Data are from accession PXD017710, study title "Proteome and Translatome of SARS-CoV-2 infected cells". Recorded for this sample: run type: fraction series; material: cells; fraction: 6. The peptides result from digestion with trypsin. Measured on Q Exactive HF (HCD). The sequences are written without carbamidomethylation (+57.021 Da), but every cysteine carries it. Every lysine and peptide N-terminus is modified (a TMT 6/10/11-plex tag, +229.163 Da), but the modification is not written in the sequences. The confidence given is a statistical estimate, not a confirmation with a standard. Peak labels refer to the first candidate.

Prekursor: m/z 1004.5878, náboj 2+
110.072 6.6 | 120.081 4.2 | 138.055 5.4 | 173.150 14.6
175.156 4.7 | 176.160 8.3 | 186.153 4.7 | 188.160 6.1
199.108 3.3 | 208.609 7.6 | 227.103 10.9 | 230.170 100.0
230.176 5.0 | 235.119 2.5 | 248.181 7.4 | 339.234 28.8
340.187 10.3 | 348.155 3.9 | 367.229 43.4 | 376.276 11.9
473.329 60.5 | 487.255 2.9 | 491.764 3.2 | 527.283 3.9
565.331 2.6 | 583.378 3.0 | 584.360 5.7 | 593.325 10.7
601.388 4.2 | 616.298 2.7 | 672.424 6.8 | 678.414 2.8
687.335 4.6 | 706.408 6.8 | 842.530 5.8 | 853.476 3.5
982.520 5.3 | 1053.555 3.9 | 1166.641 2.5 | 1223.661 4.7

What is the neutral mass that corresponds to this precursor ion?
The expression (m/z − 1.00728) × 2 evaluates to 2007.161 Da.

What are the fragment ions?
Imm-H = 110.072 | Imm-F = 120.081 | int. PE-CO = 199.108 | int. PE = 227.103 | cleaved tag = 230.170 | a1+ = 339.234 | int. PEL = 340.187 | int. FEA = 348.155 | b1+ = 367.229 | y1+ = 376.276 | y2+ = 473.329 | int. PELF = 487.255 | b7++ = 527.283 | a3+ = 565.331 | y3-H2O+ = 583.378 | y3-NH3+ = 584.360 | b3+ = 593.325 | y3+ = 601.388 | int. PELFE = 616.298 | y4+ = 672.424 | a4+ = 678.414 | int. PELFEA = 687.335 | b4+ = 706.408 | y6+ = 842.530 | b5+ = 853.476 | b6+ = 982.520 | b7+ = 1053.555 | b8+ = 1166.641 | b9+ = 1223.661

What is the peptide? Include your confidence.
{"HPELFEALGIAQPK": "firm"}

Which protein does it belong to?
26S proteasome regulatory subunit 8 (PSMC5, P62195), residues 171 to 184.